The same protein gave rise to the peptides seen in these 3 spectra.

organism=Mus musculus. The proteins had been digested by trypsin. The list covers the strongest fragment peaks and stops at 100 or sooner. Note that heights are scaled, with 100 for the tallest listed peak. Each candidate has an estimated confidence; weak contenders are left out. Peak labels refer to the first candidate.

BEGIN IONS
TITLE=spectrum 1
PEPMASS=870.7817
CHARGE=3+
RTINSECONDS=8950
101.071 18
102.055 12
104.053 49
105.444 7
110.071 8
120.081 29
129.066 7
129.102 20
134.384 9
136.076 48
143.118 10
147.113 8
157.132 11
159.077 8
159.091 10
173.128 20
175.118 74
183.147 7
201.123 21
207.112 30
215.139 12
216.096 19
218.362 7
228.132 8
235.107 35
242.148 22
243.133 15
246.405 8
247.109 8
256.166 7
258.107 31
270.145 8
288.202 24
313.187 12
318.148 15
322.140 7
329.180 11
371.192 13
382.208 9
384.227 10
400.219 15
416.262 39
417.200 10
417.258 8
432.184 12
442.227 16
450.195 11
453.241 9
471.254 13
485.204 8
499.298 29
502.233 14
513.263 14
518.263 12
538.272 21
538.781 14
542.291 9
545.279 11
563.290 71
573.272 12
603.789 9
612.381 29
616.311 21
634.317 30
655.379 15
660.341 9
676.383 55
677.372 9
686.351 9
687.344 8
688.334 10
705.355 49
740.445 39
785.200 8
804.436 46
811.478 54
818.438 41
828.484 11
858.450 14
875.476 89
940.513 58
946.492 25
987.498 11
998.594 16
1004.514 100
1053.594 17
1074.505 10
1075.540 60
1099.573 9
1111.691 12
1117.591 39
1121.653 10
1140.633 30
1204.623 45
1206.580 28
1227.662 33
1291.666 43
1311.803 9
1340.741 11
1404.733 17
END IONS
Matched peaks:
y1 +R	175.118
y2 +I	288.202
y3 +Q	416.262
y5 +LM(+15.99)	676.383
y6 +Q	804.436
y7 +A	875.476
y8 +E	1004.514
y9 +L	1117.591
y10 +S	1204.623
y11 +S	1291.666
y12 +L	1404.733
b2 +YA	235.107
b3 +S	322.140
b4 +Q	450.195
b6 +LA	634.317
b7 +A	705.355
b8 +I	818.438
b9 +Q	946.492
b10 +E	1075.540
b11 +M	1206.580
y4-CH4SO	499.298
y5-CH4SO	612.381
y7-CH4SO	811.478
y7-NH3	858.450
y8-CH4SO	940.513
y8-NH3	987.498
y10-CH4SO	1140.633
y11-CH4SO	1227.662
y12-CH4SO	1340.741
b4-H2O	432.184
b6-H2O	616.311
b7-H2O	687.344
b7-NH3	688.334
a2	207.112
int(AS)	159.077
int(LS-CO)	173.128
int(LS)	201.123
int(LE-CO)	215.139
int(SQ)	216.096
int(QL)	242.148
int(LE)	243.133
int(LAA)	256.166
int(QE)	258.107
int(QLA)	313.187
int(SQL)	329.180
int(IQE)	371.192
int(ASQL)	400.219
int(SSLE)	417.200
int(AIQE)	442.227
int(IQEM)	502.233
immonium Q	101.071
immonium E	102.055
immonium M	104.053
immonium Y	136.076
Putative IDs:
- YASQLAAIQEMLSSLEAQLM(+15.99)QIR [99%]

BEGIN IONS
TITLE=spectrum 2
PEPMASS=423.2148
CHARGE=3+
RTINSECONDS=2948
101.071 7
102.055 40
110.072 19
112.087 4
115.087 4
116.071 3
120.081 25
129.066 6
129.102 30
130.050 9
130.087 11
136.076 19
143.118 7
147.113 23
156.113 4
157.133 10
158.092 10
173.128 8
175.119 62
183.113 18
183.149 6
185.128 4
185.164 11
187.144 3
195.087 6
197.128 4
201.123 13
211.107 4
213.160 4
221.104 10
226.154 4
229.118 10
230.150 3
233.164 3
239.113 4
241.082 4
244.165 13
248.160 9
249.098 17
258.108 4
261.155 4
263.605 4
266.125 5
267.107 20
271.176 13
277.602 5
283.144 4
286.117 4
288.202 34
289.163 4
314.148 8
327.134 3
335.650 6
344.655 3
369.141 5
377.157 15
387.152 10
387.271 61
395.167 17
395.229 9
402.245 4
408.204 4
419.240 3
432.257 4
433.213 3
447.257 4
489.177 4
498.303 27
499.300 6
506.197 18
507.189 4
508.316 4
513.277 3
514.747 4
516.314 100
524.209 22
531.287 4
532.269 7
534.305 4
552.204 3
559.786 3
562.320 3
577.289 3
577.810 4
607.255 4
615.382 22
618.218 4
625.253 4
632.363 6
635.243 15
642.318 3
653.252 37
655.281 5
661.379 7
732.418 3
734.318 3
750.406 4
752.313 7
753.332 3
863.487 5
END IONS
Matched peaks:
y1 +R	175.119
y2 +L	288.202
y3 +V	387.271
y4 +E	516.314
y5 +V	615.382
b2 +EH	267.107
b3 +Q	395.167
b4 +E	524.209
b5 +E	653.252
b6 +V	752.313
y1-NH3	158.092
y2-NH3	271.176
y4-H2O	498.303
b2-H2O	249.098
b3-H2O	377.157
b4-H2O	506.197
b5-H2O	635.243
a1	102.055
a2	239.113
a5	625.253
int(VL-CO)	185.164
int(EV-CO)	201.123
int(EV-H2O)	211.107
int(VL)	213.160
int(EV)	229.118
int(QE)	258.108
int(HQ)	266.125
int(QEE-H2O)	369.141
int(QEE)	387.152
immonium Q	101.071
immonium H	110.072
immonium R-NH3	112.087
Putative IDs:
- EHQEEVEVLR [99%]

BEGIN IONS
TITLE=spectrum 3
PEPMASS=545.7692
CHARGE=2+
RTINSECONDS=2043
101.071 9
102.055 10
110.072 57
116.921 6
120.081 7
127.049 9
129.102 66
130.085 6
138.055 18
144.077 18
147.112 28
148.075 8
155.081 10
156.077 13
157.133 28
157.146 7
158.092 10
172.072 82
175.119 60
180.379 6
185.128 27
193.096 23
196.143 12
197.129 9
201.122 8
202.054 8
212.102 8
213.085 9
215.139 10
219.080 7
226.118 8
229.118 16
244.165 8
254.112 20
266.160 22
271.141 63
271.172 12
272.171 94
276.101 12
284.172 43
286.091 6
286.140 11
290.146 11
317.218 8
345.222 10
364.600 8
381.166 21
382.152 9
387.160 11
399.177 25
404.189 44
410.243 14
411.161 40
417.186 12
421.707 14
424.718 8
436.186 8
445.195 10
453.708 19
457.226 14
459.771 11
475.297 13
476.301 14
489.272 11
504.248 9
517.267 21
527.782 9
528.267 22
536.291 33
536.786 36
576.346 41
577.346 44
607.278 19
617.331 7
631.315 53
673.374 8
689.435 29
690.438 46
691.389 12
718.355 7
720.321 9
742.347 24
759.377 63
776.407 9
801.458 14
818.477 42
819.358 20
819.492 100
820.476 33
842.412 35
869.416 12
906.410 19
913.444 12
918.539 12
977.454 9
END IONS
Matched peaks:
y1 +R	175.119
y2 +D	290.146
y3 +N	404.189
y4 +L	517.267
y5 +N	631.315
y6 +Q	759.377
y7 +M(+15.99)	906.410
y7²⁺	453.708
y8 +A	977.454
b2 +LA	185.128
y1-NH3	158.092
y3-NH3	387.160
y6-NH3	742.347
y7-CH4SO	842.412
y7-CH4SO²⁺	421.707
y7-NH3²⁺	445.195
y8-CH4SO	913.444
a2	157.133
immonium Q	101.071
Putative IDs:
- LAM(+15.99)QNLNDR [99%]
Probably co-isolated: NGVELTATRK, 2+, precursor 544.81. Ions: y1 147.112, b2 172.072, b3 271.141, y4 475.297, y5 576.346, y6 689.435, y7 818.477

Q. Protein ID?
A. Keratin, type I cytoskeletal 20 (Krt20, Q9D312).

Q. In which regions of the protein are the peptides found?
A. LAMQNLNDR (79-87), EHQEEVEVLR (214-223), YASQLAAIQEMLSSLEAQLMQIR (328-350).

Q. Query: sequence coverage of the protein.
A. 42 of its 431 residues (10%).